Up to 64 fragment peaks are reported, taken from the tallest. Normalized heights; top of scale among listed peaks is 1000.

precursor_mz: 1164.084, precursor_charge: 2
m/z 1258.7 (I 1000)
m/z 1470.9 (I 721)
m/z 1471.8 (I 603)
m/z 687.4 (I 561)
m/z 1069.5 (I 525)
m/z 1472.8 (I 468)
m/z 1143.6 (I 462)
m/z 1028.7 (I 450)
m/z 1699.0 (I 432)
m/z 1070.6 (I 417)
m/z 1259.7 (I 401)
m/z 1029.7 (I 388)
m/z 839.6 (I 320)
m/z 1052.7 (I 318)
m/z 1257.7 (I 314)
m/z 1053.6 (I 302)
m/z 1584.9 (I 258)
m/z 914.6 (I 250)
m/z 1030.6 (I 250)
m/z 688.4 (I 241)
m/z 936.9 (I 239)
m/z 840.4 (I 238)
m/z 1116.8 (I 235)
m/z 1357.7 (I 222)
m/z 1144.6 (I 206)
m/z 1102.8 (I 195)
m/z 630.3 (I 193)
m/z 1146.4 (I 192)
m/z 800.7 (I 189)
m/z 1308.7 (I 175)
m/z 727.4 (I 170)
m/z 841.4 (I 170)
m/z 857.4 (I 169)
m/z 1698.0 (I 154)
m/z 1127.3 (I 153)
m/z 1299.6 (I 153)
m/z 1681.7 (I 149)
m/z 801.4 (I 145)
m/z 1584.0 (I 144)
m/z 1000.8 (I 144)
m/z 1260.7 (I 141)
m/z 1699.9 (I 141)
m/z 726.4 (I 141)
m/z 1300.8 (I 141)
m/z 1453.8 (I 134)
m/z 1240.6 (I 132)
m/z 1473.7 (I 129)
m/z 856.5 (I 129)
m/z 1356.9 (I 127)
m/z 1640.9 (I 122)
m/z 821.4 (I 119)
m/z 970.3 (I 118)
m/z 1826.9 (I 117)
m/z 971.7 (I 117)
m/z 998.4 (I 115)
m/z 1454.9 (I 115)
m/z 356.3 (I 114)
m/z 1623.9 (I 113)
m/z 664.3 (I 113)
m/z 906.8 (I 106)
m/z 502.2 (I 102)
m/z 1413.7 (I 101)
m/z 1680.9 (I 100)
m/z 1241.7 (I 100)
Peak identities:
y4: 502.2
y5: 630.3
y6: 687.4
y7: 800.7
y8: 914.6
y9: 1028.7
y10: 1143.6
y11: 1258.7
y12: 1357.7
y13: 1471.8
y14: 1584.9
y15: 1699.0
y16++: 906.8
b8: 856.5
b10: 1069.5
b12: 1299.6
b13: 1413.7
b15: 1640.9
b16: 1698.0
y3-H2O: 356.3
y11-H2O: 1240.6
y13-H2O: 1453.8
b7-NH3: 726.4
b8-NH3: 839.6
b15-NH3: 1623.9
b16-NH3 or y15-H2O: 1680.9
y6 13C: 688.4
b10 13C: 1070.6
y10 13C: 1144.6
y11 13C: 1259.7
b12 13C: 1300.8
y13-H2O 13C: 1454.9
y13 13C: 1472.8
y15 13C: 1699.9
Top hit: SLNSNININVN(deam)N(deam)NNIGQQQVK
Chance of being right: 0.30
Runners-up: SLNSNIN(deam)INVNN(deam)NNIGQQQVK (prob. 0.20); SLNSNININ(deam)VNN(deam)NNIGQQQVK (prob. 0.10); SLNSNININVNN(deam)N(deam)NIGQQQVK (prob. 0.10)
Neutral mass: 2326.153 Da

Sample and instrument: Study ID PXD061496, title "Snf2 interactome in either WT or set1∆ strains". The sample was sourced from Saccharomyces cerevisiae. The sample was digested using trypsin. Acquisition instrument: Orbitrap Fusion. Low-resolution MS/MS; allow 0.5 m/z on fragment masses.